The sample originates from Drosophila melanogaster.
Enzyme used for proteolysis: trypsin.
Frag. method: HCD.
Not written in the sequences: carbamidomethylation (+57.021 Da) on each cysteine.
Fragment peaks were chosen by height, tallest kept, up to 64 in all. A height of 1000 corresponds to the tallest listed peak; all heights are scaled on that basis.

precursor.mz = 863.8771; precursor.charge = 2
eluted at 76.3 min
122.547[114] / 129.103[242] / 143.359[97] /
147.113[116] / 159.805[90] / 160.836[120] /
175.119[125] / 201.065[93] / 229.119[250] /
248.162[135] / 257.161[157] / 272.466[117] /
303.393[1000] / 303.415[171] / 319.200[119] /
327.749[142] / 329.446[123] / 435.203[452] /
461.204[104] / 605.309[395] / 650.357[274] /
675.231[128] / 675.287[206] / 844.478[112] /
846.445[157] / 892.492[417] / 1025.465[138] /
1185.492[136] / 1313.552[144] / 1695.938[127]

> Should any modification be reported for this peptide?
Yes, as follows: oxidation on M9.

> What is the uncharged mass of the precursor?
By the relation M = (m/z − 1.00728) × 2, M is 1725.740 Da.

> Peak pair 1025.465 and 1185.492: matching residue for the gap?
For a gap of 160.027, the match is cysteine (C) with carbamidomethylation, with residue mass 160.031.

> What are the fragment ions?
147.113 (y_1 +K), 435.203 (y_3 +CQ), 605.309 (y_5 +GI), 1025.465 (y_8 +CM[+15.9949]I), 1185.492 (y_9 +C), 1313.552 (y_11 +GA), 229.119 (b_2 +LD), 129.103 (y_1-H2O), 257.161 (y_2-H2O)

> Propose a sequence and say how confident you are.
LDANGACCM[+15.9949]IGICQK
ID confidence: 99%
Competing matches: none found